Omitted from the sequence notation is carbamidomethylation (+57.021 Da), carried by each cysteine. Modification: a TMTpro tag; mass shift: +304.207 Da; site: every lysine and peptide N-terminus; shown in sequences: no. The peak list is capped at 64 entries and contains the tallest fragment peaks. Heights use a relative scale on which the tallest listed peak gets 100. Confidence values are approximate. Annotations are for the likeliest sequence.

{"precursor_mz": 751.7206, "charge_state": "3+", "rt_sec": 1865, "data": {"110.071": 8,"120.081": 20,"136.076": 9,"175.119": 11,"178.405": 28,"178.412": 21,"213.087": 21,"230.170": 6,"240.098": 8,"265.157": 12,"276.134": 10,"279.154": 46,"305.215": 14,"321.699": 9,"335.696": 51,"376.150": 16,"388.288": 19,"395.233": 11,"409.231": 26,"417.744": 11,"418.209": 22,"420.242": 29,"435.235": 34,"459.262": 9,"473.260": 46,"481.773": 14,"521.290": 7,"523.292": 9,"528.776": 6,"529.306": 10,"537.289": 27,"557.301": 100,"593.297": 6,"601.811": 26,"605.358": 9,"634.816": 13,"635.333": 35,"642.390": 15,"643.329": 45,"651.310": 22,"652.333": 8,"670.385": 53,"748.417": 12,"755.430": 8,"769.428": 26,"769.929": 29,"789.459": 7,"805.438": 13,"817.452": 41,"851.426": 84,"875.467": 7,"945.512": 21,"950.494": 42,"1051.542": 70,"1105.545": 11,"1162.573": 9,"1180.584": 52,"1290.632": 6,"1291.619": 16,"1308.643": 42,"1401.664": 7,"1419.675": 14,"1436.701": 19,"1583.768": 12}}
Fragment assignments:
y1	175.119
y3	435.235
y5	651.310
y7	851.426
y8	950.494
y9	1051.542
y10	1180.584
y11	1308.643
y12	1436.701
y13	1583.768
b1	420.242
b2	557.301
b2++	279.154
b3	670.385
b3++	335.696
b4	817.452
b4++	409.231
b5	945.512
b5++	473.260
b6++	537.289
b7++	601.811
b8++	652.333
y3-NH3	418.209
y10-H2O	1162.573
y11-H2O	1290.632
y11-NH3	1291.619
y12-NH3	1419.675
b6-NH3++	528.776
b7-NH3++	593.297
b8-H2O++	643.329
a2	529.306
a3	642.390
a4	789.459
internal FQ	276.134
Imm-H	110.071
Imm-F	120.081
Imm-Y	136.076
whole tag	305.215
Proposed peptide: DHLFQQETVVTSEPYR (0.99)
Elemental formula: C94[13C]7H154N24[15N]2O32 | Error: +0.1 ppm | Backbone bonds with an ion: 12 of 15 | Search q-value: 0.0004 | Protein match: Sprouty-related, EVH1 domain-containing protein 1 (SPRED1, Q7Z699) | Residues: 154-169 | Measured neutral mass: 2252.140 Da | Order not fixed by the main ion series: V10-T11, S12-E13, P14-Y15

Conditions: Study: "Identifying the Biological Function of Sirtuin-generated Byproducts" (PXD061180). The sample analysed here came from Homo sapiens. Digest: trypsin. These are HCD spectra acquired on Orbitrap Fusion Lumos.